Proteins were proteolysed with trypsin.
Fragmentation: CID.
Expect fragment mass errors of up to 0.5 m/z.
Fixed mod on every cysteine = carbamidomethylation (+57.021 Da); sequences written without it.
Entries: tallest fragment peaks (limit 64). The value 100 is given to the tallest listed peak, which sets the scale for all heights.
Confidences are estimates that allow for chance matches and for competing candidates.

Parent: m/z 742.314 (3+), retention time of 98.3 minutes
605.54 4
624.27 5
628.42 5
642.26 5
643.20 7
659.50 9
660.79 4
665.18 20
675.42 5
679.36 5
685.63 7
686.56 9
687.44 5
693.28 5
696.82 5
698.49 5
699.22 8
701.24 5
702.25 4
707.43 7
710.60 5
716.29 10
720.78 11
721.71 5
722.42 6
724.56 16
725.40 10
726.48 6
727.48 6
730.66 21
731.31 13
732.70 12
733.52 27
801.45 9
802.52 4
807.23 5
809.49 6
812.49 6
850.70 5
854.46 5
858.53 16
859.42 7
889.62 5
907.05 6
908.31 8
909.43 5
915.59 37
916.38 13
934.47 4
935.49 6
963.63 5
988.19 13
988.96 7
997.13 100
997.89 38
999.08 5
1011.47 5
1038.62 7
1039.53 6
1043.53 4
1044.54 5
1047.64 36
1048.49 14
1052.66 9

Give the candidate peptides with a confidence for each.
MTYNNDDYYHTTLWMEK
Posterior probability: 99%

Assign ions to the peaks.
624.27,b5
659.50,b10(2+)
665.18,y15(3+)
686.56,y10(2+)
801.45,y12(2+)
858.53,y13(2+)
915.59,y14(2+)
997.13,y15(2+)
1047.64,y16(2+)

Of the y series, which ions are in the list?
y10, y12, y13, y14, y15 and y16.

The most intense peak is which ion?
Ion: y15(2+). m/z: 997.13. Corresponds to the last 15 residues (YNNDDYYHTTLWMEK), charge 2+.

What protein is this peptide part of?
procollagen-proline 4-dioxygenase (A0A8W8ILA0), residues 173 to 189 (shared; other genes: 2).

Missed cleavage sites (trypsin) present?
No missed sites.